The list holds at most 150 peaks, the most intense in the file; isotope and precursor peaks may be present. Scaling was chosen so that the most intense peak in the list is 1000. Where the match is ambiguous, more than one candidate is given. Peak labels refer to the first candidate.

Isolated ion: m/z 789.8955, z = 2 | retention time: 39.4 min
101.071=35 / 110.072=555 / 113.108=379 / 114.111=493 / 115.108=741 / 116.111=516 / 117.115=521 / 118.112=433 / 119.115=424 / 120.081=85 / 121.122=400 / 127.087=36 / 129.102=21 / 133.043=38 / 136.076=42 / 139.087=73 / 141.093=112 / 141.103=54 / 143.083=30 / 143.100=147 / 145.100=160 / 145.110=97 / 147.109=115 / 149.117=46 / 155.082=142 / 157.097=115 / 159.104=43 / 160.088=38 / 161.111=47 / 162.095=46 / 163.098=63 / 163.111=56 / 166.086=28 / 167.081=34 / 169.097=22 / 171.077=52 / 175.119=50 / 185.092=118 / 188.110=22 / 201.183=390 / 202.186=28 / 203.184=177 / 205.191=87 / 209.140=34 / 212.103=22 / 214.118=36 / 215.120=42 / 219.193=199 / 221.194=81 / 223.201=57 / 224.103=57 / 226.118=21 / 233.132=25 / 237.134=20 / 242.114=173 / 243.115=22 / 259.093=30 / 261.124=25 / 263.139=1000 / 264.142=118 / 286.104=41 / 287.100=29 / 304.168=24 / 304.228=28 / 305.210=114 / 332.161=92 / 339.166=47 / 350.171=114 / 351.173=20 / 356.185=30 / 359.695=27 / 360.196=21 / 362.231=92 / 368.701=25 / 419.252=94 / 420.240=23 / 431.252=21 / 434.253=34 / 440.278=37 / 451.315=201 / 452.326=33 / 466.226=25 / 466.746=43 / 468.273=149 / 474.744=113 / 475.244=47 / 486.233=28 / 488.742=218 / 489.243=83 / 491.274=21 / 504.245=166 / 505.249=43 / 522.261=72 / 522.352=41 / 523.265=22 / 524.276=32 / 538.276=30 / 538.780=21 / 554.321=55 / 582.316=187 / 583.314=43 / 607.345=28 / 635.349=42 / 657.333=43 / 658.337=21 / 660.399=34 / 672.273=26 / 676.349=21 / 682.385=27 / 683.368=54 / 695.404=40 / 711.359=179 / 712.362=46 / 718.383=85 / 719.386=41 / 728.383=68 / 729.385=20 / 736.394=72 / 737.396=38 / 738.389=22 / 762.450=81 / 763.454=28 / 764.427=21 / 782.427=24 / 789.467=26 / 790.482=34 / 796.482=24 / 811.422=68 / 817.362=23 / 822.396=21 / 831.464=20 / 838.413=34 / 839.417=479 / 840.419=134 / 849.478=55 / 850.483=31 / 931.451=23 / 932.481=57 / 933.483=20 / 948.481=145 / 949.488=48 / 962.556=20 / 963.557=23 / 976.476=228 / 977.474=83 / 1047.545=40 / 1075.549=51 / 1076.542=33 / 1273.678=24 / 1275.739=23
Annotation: 166.09 (y1) | 263.14 (y2) | 350.17 (y3) | 504.25 (y5) | 468.27 (b1) | 582.32 (b2) | 711.36 (b3) | 839.42 (b4) | 976.48 (b5) | 488.74 (b5++) | 1075.55 (b6) | 538.28 (b6++) | 332.16 (y3-H2O) | 486.23 (y5-H2O) | 822.40 (b4-NH3) | 440.28 (a1) | 554.32 (a2) | 683.37 (a3) | 811.42 (a4) | 948.48 (a5) | 1047.55 (a6) | 127.09 (int. PG-CO) | 155.08 (int. PG) | 157.10 (int. SP-CO) | 167.08 (int. SP-H2O) | 185.09 (int. SP) | 209.14 (int. HV-CO) | 224.10 (int. PGS-H2O) | 237.13 (int. HV) | 242.11 (int. PGS) | 339.17 (int. PGSP) | 101.07 (immonium Q) | 110.07 (immonium H) | 136.08 (immonium Y) | 305.21 (intact tag) | 113.11 (reporter) | 114.11 (reporter) | 115.11 (reporter) | 116.11 (reporter) | 117.12 (reporter) | 118.11 (reporter) | 119.12 (reporter) | 121.12 (reporter) | 243.12 (int. PGS isotope) | 264.14 (y2 isotope) | 351.17 (y3 isotope) | 489.24 (b5++ isotope) | 505.25 (y5 isotope) | 538.78 (b6++ isotope) | 583.31 (b2 isotope) | 712.36 (b3 isotope) | 840.42 (b4 isotope) | 949.49 (a5 isotope) | 977.47 (b5 isotope)
Candidate: (+304.21)-YNEQHVPGSPF (firm, 99%)
PTMs: an iTRAQ 8-plex tag on the N-terminus
Formula: C65[13C]7H103N18[15N]O21
Monoisotopic mass: 1577.7781 Da
Error: -1.1 ppm
Share of listed intensity explained: 65%
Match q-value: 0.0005
Precursor neutral mass: 1577.776 Da
Peptide ends: one end was not made by the enzyme
Residues the ladder does not order: P7-G8

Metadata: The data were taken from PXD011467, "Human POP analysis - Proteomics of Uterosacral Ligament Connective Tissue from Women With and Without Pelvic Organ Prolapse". The sample was taken from Homo sapiens. Sample conditions: material: uterosacral ligament connective tissue. Proteins were subjected to digestion with trypsin. MS/MS acquired on Q Exactive.